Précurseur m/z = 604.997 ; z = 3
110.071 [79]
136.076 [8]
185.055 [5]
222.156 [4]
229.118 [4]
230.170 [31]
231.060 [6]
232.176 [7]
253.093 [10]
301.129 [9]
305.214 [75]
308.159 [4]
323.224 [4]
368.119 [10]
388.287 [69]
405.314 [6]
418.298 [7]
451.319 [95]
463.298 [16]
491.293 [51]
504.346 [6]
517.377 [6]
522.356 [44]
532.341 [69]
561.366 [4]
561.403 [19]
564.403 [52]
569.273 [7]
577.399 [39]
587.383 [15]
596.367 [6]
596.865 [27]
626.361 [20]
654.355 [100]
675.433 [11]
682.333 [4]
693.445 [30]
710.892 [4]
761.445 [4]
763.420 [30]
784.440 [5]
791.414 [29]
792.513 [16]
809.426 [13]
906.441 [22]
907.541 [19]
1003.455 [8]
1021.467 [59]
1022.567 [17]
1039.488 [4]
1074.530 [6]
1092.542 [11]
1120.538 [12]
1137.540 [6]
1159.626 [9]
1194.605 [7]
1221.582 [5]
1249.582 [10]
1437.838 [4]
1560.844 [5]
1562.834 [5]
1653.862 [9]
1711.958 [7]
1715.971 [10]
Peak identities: 451.319 is y1, 564.403 is y2, 693.445 is y3, 792.513 is y4, 907.541 is y5, 1022.567 is y6, 1159.626 is y7, 491.293 is b1, 654.355 is b2, 791.414 is b3, 906.441 is b4, 1021.467 is b5, 1120.538 is b6, 1249.582 is b7, 675.433 is y3-H2O, 1003.455 is b5-H2O, 463.298 is a1, 626.361 is a2, 763.420 is a3, 1092.542 is a6, 1221.582 is a7, 229.118 is VE internal, 231.060 is N[Deamidated]D internal, 253.093 is HN[Deamidated] internal, 301.129 is YH internal, 368.119 is HN[Deamidated]D internal, 110.071 is immonium H, 136.076 is immonium Y, 305.214 is intact tag
Best candidate: [TMTpro]-WYHN[Deamidated]DVELK[TMTpro] [very high, 99%]
Modified residues: a TMTpro tag on the N-terminus, deamidation on N4 and a TMTpro tag on K9; Calculated monoisotopic mass: 1811.9703 Da; Explained intensity: 64%; Bond coverage: 8 of 8; From protein: Titin (Ttn, A2ASS6); Protein positions: 2305-2313; Organism: Mus musculus

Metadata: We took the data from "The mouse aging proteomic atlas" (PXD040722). This one is from Mus musculus. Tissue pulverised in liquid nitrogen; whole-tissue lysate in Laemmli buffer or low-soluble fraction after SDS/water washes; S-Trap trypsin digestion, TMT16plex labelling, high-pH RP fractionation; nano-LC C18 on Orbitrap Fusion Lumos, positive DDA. Recorded for this sample: strain: C57BL/6J; genotype: wild type; mixed in run: ages 6, 15, 24 and 30 months. Digestion of the proteins employed trypsin. Instrument for these spectra: Orbitrap Fusion Lumos.